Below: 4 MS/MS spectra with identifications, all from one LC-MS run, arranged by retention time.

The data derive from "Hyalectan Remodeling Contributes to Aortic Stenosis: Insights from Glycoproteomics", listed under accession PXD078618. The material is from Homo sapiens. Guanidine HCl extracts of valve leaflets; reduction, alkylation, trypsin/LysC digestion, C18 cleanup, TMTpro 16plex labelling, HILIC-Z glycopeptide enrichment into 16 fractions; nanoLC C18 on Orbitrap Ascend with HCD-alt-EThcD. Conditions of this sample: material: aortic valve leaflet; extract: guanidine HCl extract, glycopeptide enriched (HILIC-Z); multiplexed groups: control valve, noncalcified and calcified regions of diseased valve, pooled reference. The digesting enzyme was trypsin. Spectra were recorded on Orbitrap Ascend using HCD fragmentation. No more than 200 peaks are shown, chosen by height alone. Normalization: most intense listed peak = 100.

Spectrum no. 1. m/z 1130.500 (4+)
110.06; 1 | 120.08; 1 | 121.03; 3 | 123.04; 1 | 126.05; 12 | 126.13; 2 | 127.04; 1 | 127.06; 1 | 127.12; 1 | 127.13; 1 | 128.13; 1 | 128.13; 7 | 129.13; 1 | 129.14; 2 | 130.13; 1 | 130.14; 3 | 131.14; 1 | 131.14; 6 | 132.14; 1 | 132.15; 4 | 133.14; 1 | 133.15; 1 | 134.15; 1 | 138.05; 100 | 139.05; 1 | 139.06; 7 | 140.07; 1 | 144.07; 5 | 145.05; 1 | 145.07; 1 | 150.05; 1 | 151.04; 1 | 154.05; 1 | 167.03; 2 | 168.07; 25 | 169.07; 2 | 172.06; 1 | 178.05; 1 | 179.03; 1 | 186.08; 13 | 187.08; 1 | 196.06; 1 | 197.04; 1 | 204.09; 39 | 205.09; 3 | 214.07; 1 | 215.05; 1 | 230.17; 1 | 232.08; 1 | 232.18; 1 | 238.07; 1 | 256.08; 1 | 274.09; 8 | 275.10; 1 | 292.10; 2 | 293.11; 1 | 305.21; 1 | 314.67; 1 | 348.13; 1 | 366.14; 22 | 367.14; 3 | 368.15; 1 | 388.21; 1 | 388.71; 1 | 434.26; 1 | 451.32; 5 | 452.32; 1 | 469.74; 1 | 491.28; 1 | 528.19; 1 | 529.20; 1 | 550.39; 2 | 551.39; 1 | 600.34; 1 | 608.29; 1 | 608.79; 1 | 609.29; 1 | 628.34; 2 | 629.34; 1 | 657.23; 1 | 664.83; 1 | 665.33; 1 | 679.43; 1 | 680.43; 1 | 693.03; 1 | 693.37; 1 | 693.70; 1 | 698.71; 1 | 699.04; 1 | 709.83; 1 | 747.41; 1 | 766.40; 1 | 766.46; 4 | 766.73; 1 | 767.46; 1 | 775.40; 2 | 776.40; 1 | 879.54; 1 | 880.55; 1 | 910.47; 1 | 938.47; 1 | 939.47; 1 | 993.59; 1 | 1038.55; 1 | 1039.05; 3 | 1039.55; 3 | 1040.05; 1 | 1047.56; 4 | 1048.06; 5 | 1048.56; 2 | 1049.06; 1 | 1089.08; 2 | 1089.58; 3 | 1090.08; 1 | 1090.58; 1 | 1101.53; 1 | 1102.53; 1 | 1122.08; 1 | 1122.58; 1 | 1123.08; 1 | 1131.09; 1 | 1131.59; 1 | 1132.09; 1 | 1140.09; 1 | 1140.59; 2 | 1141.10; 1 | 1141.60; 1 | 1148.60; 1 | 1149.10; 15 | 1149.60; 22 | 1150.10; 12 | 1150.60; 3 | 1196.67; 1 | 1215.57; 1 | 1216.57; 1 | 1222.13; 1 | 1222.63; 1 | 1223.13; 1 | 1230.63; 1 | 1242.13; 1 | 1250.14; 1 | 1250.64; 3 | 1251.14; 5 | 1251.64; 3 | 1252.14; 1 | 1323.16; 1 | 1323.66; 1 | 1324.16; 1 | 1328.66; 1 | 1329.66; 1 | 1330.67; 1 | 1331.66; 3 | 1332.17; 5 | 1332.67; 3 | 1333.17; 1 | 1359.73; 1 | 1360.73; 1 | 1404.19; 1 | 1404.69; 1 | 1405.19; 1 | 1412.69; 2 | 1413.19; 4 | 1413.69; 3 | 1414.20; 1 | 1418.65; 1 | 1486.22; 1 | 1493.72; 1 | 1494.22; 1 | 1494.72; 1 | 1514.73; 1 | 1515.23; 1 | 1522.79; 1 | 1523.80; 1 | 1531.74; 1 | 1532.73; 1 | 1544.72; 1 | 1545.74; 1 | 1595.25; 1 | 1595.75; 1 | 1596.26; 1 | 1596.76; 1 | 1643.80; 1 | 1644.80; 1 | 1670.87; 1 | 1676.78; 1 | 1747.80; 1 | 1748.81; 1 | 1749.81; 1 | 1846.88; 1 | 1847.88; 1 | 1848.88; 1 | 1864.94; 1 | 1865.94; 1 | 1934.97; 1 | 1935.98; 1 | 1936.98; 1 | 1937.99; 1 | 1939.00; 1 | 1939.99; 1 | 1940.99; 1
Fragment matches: 451.32 y1 +K(tmtpro), 550.39 y2 +V, 766.46 y4 +SE, 434.26 b1 +(tmtpro)-E, 628.34 b3 +GH, 775.40 b4 +F, 938.47 b5 +Y, 747.41 a4, 910.47 a5, 138.05 HexNAc fragment oxonium, 144.07 HexNAc fragment oxonium, 168.07 HexNAc-2H2O oxonium, 186.08 HexNAc-H2O oxonium, 204.09 HexNAc oxonium, 274.09 NeuAc-H2O oxonium, 292.10 NeuAc oxonium, 366.14 HexHexNAc oxonium, 1047.56 Y0++, 1149.10 Y1++, 1250.64 Y2++, 1331.66 Y3++, 1412.69 Y4++, 305.21 intact tag, 126.13 reporter ion, 127.12 reporter ion, 127.13 reporter ion, 128.13 reporter ion, 128.13 reporter ion, 129.13 reporter ion, 129.14 reporter ion, 130.13 reporter ion, 130.14 reporter ion, 131.14 reporter ion, 131.14 reporter ion, 132.14 reporter ion, 132.15 reporter ion, 133.14 reporter ion, 133.15 reporter ion, 134.15 reporter ion, 139.06 HexNAc fragment oxonium isotope, 145.07 HexNAc fragment oxonium isotope, 169.07 HexNAc-2H2O oxonium isotope, 187.08 HexNAc-H2O oxonium isotope, 205.09 HexNAc oxonium isotope, 275.10 NeuAc-H2O oxonium isotope, 293.11 NeuAc oxonium isotope, 367.14 HexHexNAc oxonium isotope, 368.15 HexHexNAc oxonium 2nd isotope, 452.32 y1 isotope, 551.39 y2 isotope, 629.34 b3 isotope, 767.46 y4 isotope, 776.40 b4 isotope, 939.47 b5 isotope, 1048.06 Y0++ isotope, 1048.56 Y0++ 2nd isotope, 1049.06 Y0++ 3rd isotope, 1149.60 Y1++ isotope, 1150.10 Y1++ 2nd isotope, 1150.60 Y1++ 3rd isotope, 1251.14 Y2++ isotope, 1251.64 Y2++ 2nd isotope, 1252.14 Y2++ 3rd isotope, 1332.17 Y3++ isotope, 1332.67 Y3++ 2nd isotope, 1333.17 Y3++ 3rd isotope, 1413.19 Y4++ isotope, 1413.69 Y4++ 2nd isotope, 1414.20 Y4++ 3rd isotope
Peptide matches:
* (tmtpro)-EGHFYYNISEVK(tmtpro), glycosylated (about 2425 Da of glycan, composition uncertain), probable
Observed mass: 4517.971 Da

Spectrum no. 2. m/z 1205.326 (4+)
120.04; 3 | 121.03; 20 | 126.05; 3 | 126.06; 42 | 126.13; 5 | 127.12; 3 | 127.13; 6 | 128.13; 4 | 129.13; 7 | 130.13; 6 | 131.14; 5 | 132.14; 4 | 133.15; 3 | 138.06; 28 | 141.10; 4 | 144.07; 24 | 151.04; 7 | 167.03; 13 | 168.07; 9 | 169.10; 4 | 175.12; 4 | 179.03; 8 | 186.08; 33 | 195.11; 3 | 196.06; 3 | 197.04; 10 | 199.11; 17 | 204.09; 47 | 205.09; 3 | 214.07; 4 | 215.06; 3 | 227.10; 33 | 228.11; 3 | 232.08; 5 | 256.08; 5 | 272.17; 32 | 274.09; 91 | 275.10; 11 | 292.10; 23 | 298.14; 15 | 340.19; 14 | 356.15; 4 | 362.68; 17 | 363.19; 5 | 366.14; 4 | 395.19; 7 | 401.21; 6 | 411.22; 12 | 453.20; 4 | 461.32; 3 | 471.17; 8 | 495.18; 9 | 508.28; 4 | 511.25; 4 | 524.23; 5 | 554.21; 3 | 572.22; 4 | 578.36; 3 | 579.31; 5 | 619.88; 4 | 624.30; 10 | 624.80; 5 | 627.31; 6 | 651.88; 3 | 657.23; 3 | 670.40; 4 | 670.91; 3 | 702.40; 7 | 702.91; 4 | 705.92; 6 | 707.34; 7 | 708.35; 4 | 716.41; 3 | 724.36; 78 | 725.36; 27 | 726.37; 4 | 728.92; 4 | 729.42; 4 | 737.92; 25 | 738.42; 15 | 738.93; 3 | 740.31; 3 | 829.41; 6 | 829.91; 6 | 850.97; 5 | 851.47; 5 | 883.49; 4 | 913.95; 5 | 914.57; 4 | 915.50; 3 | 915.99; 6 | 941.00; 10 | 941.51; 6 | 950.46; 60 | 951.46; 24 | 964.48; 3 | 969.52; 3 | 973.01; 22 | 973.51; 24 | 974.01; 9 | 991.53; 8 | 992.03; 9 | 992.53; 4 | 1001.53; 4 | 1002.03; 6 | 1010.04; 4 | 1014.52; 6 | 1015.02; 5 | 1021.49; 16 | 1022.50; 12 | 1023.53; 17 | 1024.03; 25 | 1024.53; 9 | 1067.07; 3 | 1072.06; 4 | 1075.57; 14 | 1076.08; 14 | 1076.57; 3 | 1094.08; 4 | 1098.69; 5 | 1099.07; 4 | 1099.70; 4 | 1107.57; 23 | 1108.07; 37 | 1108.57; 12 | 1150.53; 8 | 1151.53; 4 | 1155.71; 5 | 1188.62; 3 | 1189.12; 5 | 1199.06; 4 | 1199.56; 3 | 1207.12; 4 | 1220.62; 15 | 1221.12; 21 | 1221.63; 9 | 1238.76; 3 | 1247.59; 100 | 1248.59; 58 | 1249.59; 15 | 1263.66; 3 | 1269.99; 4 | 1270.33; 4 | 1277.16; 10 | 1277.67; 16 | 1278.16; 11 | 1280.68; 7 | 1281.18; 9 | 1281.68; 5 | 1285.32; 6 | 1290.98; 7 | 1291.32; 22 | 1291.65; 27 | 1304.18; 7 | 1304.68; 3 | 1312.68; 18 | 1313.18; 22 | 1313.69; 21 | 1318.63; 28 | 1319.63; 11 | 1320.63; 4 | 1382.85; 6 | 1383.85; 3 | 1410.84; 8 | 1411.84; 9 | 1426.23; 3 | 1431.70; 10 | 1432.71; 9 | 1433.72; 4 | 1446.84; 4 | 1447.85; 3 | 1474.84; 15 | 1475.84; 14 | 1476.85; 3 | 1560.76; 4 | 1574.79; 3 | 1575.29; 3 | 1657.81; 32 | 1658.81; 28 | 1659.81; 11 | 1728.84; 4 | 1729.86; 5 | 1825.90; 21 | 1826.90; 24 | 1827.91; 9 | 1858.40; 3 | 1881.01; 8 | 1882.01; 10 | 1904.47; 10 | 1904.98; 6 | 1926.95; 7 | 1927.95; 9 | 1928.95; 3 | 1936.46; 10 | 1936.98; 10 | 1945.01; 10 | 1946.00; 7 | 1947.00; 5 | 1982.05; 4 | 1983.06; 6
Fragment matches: 175.12 y1 +R, 272.17 y2 +P, 401.21 y3 +E, 627.31 y5 +PE, 724.36 y6 +P, 362.68 y6++, 950.46 y8 +PE, 1021.49 y9 +A, 511.25 y9++, 1150.53 y10 +E, 1247.59 y11 +P, 624.30 y11++, 1318.63 y12 +A, 1431.70 y13 +L, 1657.81 y15 +PE, 829.41 y15++, 1728.84 y16 +A, 1825.90 y17 +P, 1926.95 y18 +T, 1199.06 y22++, 914.57 b6, 1098.69 b8 +AL, 1155.71 b9 +G, 702.40 b11++ +M(ox)T, 1474.84 b12 +A, 737.92 b12++, 850.97 b14++ +PE, 1945.01 b16 +ED, 973.01 b16++, 1023.53 b17++ +T, 1072.06 b18++ +P, 1107.57 b19++ +A, 1220.62 b21++ +PE, 1277.16 b22++ +L, 1312.68 b23++ +A, 707.34 y6-NH3, 1238.76 b10-CH4SO, 1410.84 b12-CH4SO, 728.92 b12-H2O++, 1881.01 b16-CH4SO, 1982.05 b17-CH4SO, 1014.52 b17-H2O++, 1304.18 b23-NH3++, 1446.84 a12, 138.06 HexNAc fragment oxonium, 144.07 HexNAc fragment oxonium, 168.07 HexNAc-2H2O oxonium, 186.08 HexNAc-H2O oxonium, 204.09 HexNAc oxonium, 274.09 NeuAc-H2O oxonium, 292.10 NeuAc oxonium, 366.14 HexHexNAc oxonium, 1290.98 Y0+++, 141.10 internal AP-CO, 169.10 internal AP, 195.11 internal PP, 199.11 internal TP, 227.10 internal PE, 298.14 internal APE, 340.19 internal PEL, 356.15 internal PEE, 395.19 internal PAPE, 411.22 internal APEL, 453.20 internal EPPE, 471.17 internal PEED, 508.28 internal PAPEL, 524.23 internal PEAPE, 572.22 internal PEEDT, 579.31 internal PAPELA, 126.13 reporter ion, 127.12 reporter ion, 127.13 reporter ion, 128.13 reporter ion, 129.13 reporter ion, 130.13 reporter ion, 131.14 reporter ion, 132.14 reporter ion, 133.15 reporter ion, 205.09 HexNAc oxonium isotope, 228.11 internal PE isotope, 275.10 NeuAc-H2O oxonium isotope, 363.19 y6++ isotope, 624.80 y11++ isotope, 702.91 b11++ isotope, 725.36 y6 isotope, 726.37 y6 2nd isotope, 729.42 b12-H2O++ isotope, 738.42 b12++ isotope, 738.93 b12++ 2nd isotope, 829.91 y15++ isotope, 851.47 b14++ isotope, 951.46 y8 isotope, 973.51 b16++ isotope, 974.01 b16++ 2nd isotope, 1015.02 b17-H2O++ isotope, 1022.50 y9 isotope, 1024.03 b17++ isotope, 1024.53 b17++ 2nd isotope, 1099.70 b8 isotope, 1108.07 b19++ isotope, 1108.57 b19++ 2nd isotope, 1151.53 y10 isotope, 1199.56 y22++ isotope, 1221.12 b21++ isotope, 1221.63 b21++ 2nd isotope, 1248.59 y11 isotope, 1249.59 y11 2nd isotope, 1277.67 b22++ isotope, 1278.16 b22++ 2nd isotope, 1291.32 Y0+++ isotope, 1291.65 Y0+++ 2nd isotope, 1304.68 b23-NH3++ isotope, 1313.18 b23++ isotope, 1313.69 b23++ 2nd isotope, 1319.63 y12 isotope, 1320.63 y12 2nd isotope, 1411.84 b12-CH4SO isotope, 1432.71 y13 isotope, 1433.72 y13 2nd isotope, 1447.85 a12 isotope, 1475.84 b12 isotope, 1476.85 b12 2nd isotope, 1658.81 y15 isotope, 1659.81 y15 2nd isotope, 1729.86 y16 isotope, 1826.90 y17 isotope, 1827.91 y17 2nd isotope, 1882.01 b16-CH4SO isotope, 1927.95 y18 isotope, 1928.95 y18 2nd isotope, 1946.00 b16 isotope, 1947.00 b16 2nd isotope, 1983.06 b17-CH4SO isotope
Peptide matches:
* (tmtpro)-RLGPVSALGM(ox)TAPEEDTPAPELAPEAPEPPEEPR + O-linked sugar of composition HexNAc1Hex1NeuAc2 (+947.323 Da) (site open), probable
Observed mass: 4817.275 Da

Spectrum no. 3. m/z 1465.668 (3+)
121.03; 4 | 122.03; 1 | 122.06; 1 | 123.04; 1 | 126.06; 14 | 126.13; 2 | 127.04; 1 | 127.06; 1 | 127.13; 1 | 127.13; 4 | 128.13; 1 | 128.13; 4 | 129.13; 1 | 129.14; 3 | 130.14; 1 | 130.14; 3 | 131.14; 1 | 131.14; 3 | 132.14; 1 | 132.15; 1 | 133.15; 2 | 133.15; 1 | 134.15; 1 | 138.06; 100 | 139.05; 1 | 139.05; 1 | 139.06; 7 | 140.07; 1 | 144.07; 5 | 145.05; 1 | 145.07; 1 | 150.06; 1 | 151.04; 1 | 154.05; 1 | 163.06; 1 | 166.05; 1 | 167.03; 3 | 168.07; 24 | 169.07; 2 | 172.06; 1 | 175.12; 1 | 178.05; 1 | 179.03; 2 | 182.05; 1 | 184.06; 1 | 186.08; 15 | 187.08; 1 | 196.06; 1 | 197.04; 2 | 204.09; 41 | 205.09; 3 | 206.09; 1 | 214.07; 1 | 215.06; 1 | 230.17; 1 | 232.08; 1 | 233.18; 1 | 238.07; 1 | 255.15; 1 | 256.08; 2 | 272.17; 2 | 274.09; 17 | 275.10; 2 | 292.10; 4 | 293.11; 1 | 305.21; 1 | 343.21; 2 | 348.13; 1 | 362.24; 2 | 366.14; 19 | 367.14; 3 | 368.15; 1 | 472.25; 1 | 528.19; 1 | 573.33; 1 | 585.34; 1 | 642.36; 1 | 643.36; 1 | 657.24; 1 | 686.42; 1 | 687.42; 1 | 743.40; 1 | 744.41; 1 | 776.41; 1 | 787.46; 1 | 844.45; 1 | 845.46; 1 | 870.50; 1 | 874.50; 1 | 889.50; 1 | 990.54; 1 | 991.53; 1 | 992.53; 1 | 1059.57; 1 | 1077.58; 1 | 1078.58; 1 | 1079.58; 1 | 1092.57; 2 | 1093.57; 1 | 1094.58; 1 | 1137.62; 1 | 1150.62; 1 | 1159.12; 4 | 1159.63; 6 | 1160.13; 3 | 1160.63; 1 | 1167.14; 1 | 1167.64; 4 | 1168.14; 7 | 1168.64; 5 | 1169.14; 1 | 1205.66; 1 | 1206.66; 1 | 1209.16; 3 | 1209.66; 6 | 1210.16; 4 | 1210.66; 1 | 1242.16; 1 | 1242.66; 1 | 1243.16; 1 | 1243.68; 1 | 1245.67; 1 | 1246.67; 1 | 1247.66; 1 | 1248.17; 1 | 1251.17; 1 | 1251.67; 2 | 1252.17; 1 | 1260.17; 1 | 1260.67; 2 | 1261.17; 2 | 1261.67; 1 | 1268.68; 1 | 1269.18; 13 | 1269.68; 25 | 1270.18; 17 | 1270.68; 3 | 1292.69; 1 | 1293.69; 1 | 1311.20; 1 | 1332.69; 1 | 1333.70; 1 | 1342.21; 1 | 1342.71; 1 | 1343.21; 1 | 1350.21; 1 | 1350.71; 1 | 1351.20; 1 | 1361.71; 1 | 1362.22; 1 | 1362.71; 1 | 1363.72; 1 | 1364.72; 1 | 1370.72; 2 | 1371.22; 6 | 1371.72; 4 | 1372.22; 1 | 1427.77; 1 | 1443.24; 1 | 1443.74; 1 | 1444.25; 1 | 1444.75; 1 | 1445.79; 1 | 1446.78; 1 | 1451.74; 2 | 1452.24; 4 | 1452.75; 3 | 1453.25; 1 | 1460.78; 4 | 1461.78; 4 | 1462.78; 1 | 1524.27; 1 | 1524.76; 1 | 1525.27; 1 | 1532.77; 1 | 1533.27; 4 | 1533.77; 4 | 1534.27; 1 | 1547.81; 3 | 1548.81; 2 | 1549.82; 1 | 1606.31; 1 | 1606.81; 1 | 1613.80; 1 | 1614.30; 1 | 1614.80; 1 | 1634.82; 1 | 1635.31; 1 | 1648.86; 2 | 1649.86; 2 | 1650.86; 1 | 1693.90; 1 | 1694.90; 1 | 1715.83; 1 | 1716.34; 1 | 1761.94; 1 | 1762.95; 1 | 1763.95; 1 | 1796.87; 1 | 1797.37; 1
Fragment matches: 272.17 y2 +PR, 343.21 y3 +A, 642.36 y6 +GLE, 844.45 y8 +TT, 991.53 y9 +F, 1092.57 y10 +T, 1460.78 y14, 1547.81 y15 +S, 1648.86 y16 +T, 362.24 b1 +(tmtpro)-G, 138.06 HexNAc fragment oxonium, 144.07 HexNAc fragment oxonium, 168.07 HexNAc-2H2O oxonium, 186.08 HexNAc-H2O oxonium, 204.09 HexNAc oxonium, 366.14 HexHexNAc oxonium, 528.19 Hex2HexNAc oxonium, 1167.64 Y0++, 1269.18 Y1++, 1370.72 Y2++, 1451.74 Y3++, 1532.77 Y4++, 305.21 intact tag, 126.13 reporter ion, 127.13 reporter ion, 127.13 reporter ion, 128.13 reporter ion, 128.13 reporter ion, 129.13 reporter ion, 129.14 reporter ion, 130.14 reporter ion, 130.14 reporter ion, 131.14 reporter ion, 131.14 reporter ion, 132.14 reporter ion, 132.15 reporter ion, 133.15 reporter ion, 133.15 reporter ion, 134.15 reporter ion, 139.06 HexNAc fragment oxonium isotope, 145.07 HexNAc fragment oxonium isotope, 169.07 HexNAc-2H2O oxonium isotope, 187.08 HexNAc-H2O oxonium isotope, 205.09 HexNAc oxonium isotope, 206.09 HexNAc oxonium 2nd isotope, 367.14 HexHexNAc oxonium isotope, 368.15 HexHexNAc oxonium 2nd isotope, 643.36 y6 isotope, 845.46 y8 isotope, 992.53 y9 isotope, 1093.57 y10 isotope, 1094.58 y10 2nd isotope, 1168.14 Y0++ isotope, 1168.64 Y0++ 2nd isotope, 1169.14 Y0++ 3rd isotope, 1269.68 Y1++ isotope, 1270.18 Y1++ 2nd isotope, 1270.68 Y1++ 3rd isotope, 1371.22 Y2++ isotope, 1371.72 Y2++ 2nd isotope, 1372.22 Y2++ 3rd isotope, 1452.24 Y3++ isotope, 1452.75 Y3++ 2nd isotope, 1453.25 Y3++ 3rd isotope, 1461.78 y14 isotope, 1462.78 y14 2nd isotope, 1533.27 Y4++ isotope, 1533.77 Y4++ 2nd isotope, 1534.27 Y4++ 3rd isotope, 1548.81 y15 isotope, 1549.82 y15 2nd isotope, 1649.86 y16 isotope, 1650.86 y16 2nd isotope
Peptide matches:
* (tmtpro)-GPNLTSPASITFTTGLEAPR with an N-glycan of about 2061 Da, composition not settled, probable
Observed mass: 4393.982 Da

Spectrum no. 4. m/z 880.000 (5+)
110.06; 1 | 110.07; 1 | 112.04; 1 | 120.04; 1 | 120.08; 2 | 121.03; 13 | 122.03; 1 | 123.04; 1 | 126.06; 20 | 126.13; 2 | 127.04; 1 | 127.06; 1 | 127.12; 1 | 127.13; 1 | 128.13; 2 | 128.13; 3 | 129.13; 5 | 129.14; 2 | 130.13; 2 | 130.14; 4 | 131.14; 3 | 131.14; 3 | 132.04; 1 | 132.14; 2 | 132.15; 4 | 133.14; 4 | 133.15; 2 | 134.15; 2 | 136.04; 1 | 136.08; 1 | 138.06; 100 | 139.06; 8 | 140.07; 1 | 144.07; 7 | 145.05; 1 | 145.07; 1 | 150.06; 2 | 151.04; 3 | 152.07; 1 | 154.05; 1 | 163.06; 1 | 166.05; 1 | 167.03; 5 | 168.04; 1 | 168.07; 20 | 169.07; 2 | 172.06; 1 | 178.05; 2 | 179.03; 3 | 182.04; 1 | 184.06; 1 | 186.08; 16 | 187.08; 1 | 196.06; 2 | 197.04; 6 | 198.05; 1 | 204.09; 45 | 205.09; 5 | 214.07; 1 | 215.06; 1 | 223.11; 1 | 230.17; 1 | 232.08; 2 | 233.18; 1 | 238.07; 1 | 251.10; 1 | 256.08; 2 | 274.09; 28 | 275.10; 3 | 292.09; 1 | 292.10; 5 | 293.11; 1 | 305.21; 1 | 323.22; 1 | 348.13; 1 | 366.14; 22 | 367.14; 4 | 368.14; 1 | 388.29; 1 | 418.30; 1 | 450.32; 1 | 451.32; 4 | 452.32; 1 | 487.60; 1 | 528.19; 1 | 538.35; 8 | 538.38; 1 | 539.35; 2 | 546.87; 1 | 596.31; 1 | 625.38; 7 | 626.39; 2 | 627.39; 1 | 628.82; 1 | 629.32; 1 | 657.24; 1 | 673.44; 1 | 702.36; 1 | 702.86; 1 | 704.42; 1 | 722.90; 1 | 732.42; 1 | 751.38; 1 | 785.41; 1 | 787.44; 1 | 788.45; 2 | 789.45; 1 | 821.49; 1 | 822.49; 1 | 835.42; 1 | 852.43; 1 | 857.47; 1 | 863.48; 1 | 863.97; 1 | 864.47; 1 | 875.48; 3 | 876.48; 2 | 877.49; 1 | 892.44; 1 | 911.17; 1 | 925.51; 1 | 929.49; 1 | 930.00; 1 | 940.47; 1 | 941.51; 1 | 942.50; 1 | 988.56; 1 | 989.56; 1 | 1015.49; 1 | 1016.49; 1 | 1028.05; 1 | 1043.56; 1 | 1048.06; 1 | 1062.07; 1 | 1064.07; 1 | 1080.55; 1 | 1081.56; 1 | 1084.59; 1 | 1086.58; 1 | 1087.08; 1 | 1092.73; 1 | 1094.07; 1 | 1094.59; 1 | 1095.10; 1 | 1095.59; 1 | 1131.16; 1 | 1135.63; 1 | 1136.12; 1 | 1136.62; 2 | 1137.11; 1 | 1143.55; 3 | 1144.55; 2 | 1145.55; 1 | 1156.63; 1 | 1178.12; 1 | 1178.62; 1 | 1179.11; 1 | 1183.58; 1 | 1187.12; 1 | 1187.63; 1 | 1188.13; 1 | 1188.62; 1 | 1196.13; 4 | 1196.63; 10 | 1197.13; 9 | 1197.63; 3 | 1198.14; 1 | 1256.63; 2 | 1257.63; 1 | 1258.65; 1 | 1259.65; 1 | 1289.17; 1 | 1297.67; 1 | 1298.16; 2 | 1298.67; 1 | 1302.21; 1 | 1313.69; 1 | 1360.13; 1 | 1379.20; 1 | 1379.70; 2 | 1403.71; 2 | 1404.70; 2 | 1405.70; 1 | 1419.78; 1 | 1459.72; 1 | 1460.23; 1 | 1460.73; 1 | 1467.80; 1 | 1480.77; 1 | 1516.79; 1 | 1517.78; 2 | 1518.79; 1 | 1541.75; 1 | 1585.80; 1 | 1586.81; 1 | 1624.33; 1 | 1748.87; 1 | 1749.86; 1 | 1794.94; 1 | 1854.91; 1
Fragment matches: 451.32 y1 +K(tmtpro), 538.35 y2 +S, 625.38 y3 +S, 788.45 y4 +Y, 875.48 y5 +S, 988.56 y6 +L, 138.06 HexNAc fragment oxonium, 144.07 HexNAc fragment oxonium, 168.07 HexNAc-2H2O oxonium, 186.08 HexNAc-H2O oxonium, 204.09 HexNAc oxonium, 274.09 NeuAc-H2O oxonium, 292.10 NeuAc oxonium, 366.14 HexHexNAc oxonium, 657.24 HexHexNAcNeuAc oxonium, 1094.59 Y0++, 1196.13 Y1++, 223.11 internal SY-CO, 251.10 internal SY, 120.08 immonium F, 136.08 immonium Y, 305.21 intact tag, 126.13 reporter ion, 127.12 reporter ion, 127.13 reporter ion, 128.13 reporter ion, 128.13 reporter ion, 129.13 reporter ion, 129.14 reporter ion, 130.13 reporter ion, 130.14 reporter ion, 131.14 reporter ion, 131.14 reporter ion, 132.14 reporter ion, 132.15 reporter ion, 133.14 reporter ion, 133.15 reporter ion, 134.15 reporter ion, 139.06 HexNAc fragment oxonium isotope, 145.07 HexNAc fragment oxonium isotope, 169.07 HexNAc-2H2O oxonium isotope, 187.08 HexNAc-H2O oxonium isotope, 205.09 HexNAc oxonium isotope, 275.10 NeuAc-H2O oxonium isotope, 293.11 NeuAc oxonium isotope, 367.14 HexHexNAc oxonium isotope, 368.14 HexHexNAc oxonium 2nd isotope, 452.32 y1 isotope, 539.35 y2 isotope, 626.39 y3 isotope, 627.39 y3 2nd isotope, 789.45 y4 isotope, 876.48 y5 isotope, 877.49 y5 2nd isotope, 989.56 y6 isotope, 1095.10 Y0++ isotope, 1095.59 Y0++ 2nd isotope, 1196.63 Y1++ isotope, 1197.13 Y1++ 2nd isotope, 1197.63 Y1++ 3rd isotope
Peptide matches:
* (tmtpro)-NETYQLFLSYSSK(tmtpro) with an N-glycan of about 2206 Da, composition not settled, taking the precursor as the M+2 isotope peak, probable
Observed mass: 4394.964 Da